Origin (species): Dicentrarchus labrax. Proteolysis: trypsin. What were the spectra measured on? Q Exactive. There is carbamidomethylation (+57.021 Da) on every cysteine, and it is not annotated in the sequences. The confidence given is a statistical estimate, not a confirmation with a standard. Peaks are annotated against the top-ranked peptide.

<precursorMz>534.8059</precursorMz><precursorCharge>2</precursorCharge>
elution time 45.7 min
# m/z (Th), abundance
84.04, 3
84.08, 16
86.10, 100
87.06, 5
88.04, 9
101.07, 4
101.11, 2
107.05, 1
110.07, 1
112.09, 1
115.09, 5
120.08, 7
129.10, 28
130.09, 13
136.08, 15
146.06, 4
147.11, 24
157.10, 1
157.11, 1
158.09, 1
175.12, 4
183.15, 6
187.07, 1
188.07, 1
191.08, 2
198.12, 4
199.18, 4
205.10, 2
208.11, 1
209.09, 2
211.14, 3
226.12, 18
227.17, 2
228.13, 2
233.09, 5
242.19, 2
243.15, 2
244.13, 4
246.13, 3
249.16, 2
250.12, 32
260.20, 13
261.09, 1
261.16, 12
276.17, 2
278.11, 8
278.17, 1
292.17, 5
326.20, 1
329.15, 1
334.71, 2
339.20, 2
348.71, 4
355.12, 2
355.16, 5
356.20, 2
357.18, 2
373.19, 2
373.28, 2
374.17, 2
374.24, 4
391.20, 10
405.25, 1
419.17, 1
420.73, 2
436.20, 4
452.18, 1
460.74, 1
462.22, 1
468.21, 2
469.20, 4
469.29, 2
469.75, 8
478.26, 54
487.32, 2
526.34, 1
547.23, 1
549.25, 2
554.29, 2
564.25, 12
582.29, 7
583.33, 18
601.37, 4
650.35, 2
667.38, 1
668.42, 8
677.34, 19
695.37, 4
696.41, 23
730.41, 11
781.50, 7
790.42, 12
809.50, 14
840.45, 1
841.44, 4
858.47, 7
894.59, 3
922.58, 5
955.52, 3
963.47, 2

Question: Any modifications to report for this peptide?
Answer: No modifications to list.

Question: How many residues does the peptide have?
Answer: It has 9 residues.

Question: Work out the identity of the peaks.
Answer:
84.04  immonium E-H2O
84.08  immonium K-NH3
86.10  immonium L/I
87.06  immonium N
101.07  immonium Q
101.11  immonium K
129.10  y1-H2O+
130.09  y1-NH3+
147.11  y1+
183.15  a2+
198.12  internal-PQ-CO
199.18  internal-LL-CO
211.14  b2+
226.12  internal-PQ
227.17  internal-LL
228.13  internal-NL
243.15  y2-H2O+
244.13  y2-NH3+
261.16  y2+
339.20  b3+
355.16  internal-PQE
357.18  internal-ENL
374.24  y3+
420.73  y7-H2O++
469.20  internal-PQEN
469.75  y8-NH3++
478.26  y8++
487.32  y4+
554.29  a5+
582.29  b5+
601.37  y5+
667.38  a6+
695.37  b6+
730.41  y6+
840.45  y7-H2O+
841.44  y7-NH3+
858.47  y7+
955.52  y8+

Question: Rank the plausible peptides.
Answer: IPQENLLNK
Conf.: 99%
Another precursor seems to contribute: RAQLNIILK (2+), giving y2+ 260.20, b3+ 356.20, y3+ 373.28, b4+ 469.29, b5+ 583.33, b6+ 696.41, b7+ 809.50, b8+ 922.58